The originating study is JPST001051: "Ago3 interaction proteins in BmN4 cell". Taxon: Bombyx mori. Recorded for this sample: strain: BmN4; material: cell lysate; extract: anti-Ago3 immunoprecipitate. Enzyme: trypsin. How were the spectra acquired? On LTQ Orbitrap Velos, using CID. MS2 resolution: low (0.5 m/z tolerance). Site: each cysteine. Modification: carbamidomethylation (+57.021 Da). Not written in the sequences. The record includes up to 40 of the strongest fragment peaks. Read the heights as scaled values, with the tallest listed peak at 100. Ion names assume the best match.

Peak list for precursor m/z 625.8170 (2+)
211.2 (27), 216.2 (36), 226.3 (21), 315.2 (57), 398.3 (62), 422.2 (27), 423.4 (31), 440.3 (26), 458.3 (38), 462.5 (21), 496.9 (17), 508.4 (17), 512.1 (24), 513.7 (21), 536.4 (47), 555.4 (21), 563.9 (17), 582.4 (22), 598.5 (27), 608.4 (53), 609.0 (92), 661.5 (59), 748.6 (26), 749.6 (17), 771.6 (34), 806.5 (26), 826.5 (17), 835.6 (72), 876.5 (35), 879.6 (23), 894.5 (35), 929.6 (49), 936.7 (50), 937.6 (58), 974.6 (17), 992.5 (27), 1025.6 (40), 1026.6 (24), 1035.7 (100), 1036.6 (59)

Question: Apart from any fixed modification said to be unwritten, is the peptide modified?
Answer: No.

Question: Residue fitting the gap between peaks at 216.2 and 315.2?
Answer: The two peaks differ by 99.0; this matches valine (V), residue mass 99.1.

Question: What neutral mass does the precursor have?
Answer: Using (m/z − 1.00728) × 2, the mass is 1249.619 Da.

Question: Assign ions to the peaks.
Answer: b2 = 216.2, b3 = 315.2, b4-H2O = 398.3, y4 = 462.5, y11^2 = 582.4, y6 = 661.5, y7 = 748.6, y8 = 835.6, b9 = 876.5, y9 = 936.7, b10-NH3 = 974.6, y10 = 1035.7, y10+i = 1036.6

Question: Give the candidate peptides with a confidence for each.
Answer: SQVTSSAQSDIK
Certainty: confident, 99%

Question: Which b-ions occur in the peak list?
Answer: b2, b3 and b9.

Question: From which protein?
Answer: Piwi-like protein Ago3 (AGO3, A9ZSZ2), residues 122 to 133 (not unique: other genes encoding it, 2).

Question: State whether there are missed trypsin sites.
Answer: Missed cleavages: none.